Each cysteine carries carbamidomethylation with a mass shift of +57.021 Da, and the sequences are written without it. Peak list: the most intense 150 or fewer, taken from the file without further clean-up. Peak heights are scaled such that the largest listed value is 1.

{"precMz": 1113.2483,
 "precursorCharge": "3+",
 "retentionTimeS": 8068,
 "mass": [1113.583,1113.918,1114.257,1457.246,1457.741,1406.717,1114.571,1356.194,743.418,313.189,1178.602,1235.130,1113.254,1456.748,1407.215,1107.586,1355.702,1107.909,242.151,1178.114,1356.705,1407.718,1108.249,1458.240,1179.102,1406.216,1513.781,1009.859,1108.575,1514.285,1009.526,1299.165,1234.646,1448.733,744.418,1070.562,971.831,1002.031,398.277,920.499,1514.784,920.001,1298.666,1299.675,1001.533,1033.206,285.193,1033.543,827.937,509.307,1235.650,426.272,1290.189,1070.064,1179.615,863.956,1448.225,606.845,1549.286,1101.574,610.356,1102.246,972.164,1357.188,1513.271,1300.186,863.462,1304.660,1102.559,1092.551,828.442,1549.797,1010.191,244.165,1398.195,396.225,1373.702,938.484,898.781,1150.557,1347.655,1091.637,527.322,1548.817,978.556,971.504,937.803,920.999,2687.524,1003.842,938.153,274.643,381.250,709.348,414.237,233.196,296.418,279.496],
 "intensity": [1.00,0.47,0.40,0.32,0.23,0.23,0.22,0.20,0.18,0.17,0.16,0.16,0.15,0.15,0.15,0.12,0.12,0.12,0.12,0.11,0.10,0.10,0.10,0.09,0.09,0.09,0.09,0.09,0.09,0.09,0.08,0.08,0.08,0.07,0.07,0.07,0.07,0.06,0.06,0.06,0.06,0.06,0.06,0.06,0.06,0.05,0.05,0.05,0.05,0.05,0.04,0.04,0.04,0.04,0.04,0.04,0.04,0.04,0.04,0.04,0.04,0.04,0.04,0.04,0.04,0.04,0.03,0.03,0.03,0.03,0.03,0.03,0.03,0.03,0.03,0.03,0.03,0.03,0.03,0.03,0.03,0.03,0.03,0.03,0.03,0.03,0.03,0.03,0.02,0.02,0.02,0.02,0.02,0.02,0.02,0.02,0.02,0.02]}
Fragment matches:
mz,ion
743.418,y7+
606.845,y11++
827.937,y16++
863.462,y17++ +A
920.001,y18++ +L
1001.533,y19++ +Y
1070.064,y20++ +H
1178.114,y22++ +ES
1234.646,y23++ +L
1298.666,y24++ +Q
1355.702,y25++ +N
1406.216,y26++ +T
1456.748,y27++ +T
1513.271,y28++ +L
1548.817,y29++ +A
1070.562,y30+++ +L
242.151,b3+ +AGL
313.189,b4+ +A
426.272,b5+ +L
527.322,b6+ +T
1448.225,y27-NH3++
509.307,b6-H2O+
610.356,b7-H2O+
285.193,a4+
398.277,a5+
1107.586,p-NH3+++
1113.254,p+++
744.418,y7+ 13C
828.442,y16++ 13C
863.956,y17++ 13C
920.499,y18++ 13C
920.999,y18++ 13C2
1002.031,y19++ 13C
1299.165,y24++ 13C
1299.675,y24++ 13C2
1300.186,y24++ 13C3
1356.194,y25++ 13C
1356.705,y25++ 13C2
1406.717,y26++ 13C
1407.215,y26++ 13C2
1407.718,y26++ 13C3
1448.733,y27-NH3++ 13C
1457.246,y27++ 13C
1457.741,y27++ 13C2
1458.240,y27++ 13C3
1513.781,y28++ 13C
1514.285,y28++ 13C2
1514.784,y28++ 13C3
Putative IDs:
1. AGLALTTNQLESHYLAGGNVDRVVDANIAAQR: 0.90
Precursor error: +1.7 ppm
Bonds covered: 16 of 31
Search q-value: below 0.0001
Protein match: Flotillin-like protein FloA (floA, Q99TS3)
Residues: 67-98
Species: Staphylococcus aureus
Precursor neutral mass: 3336.723 Da
Order not fixed by the main ion series: A1-G2, E11-S12, G17-D21, R22-D25, A26-R32

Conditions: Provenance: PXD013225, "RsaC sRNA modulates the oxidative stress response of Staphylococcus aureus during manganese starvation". Taxon: Staphylococcus aureus. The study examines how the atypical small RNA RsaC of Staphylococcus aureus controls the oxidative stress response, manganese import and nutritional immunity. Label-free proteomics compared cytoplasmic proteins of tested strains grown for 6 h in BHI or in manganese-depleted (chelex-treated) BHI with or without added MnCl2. Sample conditions: material: cytoplasmic proteins; method: label-free nanoLC-MS/MS. Enzymatic digestion was performed using trypsin.